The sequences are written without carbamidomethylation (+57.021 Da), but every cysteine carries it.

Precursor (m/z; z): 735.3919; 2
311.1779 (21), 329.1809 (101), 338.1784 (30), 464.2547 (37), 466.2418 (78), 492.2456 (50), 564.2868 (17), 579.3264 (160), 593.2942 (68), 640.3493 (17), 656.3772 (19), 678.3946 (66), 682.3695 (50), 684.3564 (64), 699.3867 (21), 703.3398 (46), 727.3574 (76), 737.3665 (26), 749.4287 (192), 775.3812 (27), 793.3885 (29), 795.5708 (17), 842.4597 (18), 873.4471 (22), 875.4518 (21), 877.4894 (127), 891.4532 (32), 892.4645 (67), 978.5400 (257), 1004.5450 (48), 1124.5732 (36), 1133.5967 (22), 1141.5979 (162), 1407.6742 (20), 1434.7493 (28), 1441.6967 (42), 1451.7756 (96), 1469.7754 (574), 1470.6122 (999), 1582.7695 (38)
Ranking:
1) GGK(+86.04)YTQAVIQYR - 85%
2) something unlisted - 15%
Mods: hydroxyisobutyrylation on K3
Chemical formula: C66H104N18O20
Monoisotopic mass: 1468.7674 Da
Explained intensity: 54%
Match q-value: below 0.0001
Protein match: Peptidyl-prolyl cis-trans isomerase FKBP5 (Fkbp5, Q64378)
Species: Mus musculus
Measured neutral mass: 1468.769 Da
Fragment assignments:
m/z 329.1809: b3
m/z 338.1784: y2
m/z 466.2418: y3
m/z 492.2456: b4
m/z 579.3264: y4
m/z 593.2942: b5
m/z 678.3946: y5
m/z 703.3398: b6-H2O
m/z 749.4287: y6
m/z 873.4471: b8-H2O
m/z 877.4894: y7
m/z 891.4532: b8
m/z 978.5400: y8
m/z 1004.5450: b9
m/z 1124.5732: y9-NH3
m/z 1141.5979: y9
m/z 1469.7754: precursor

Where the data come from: The sample analysed here came from Mus musculus. Recorded for this sample: material: kidney. The proteins had been digested by trypsin. Instrument used: timsTOF Pro. Fragment peaks have been charge-reduced to 1+ wherever their charge could be determined.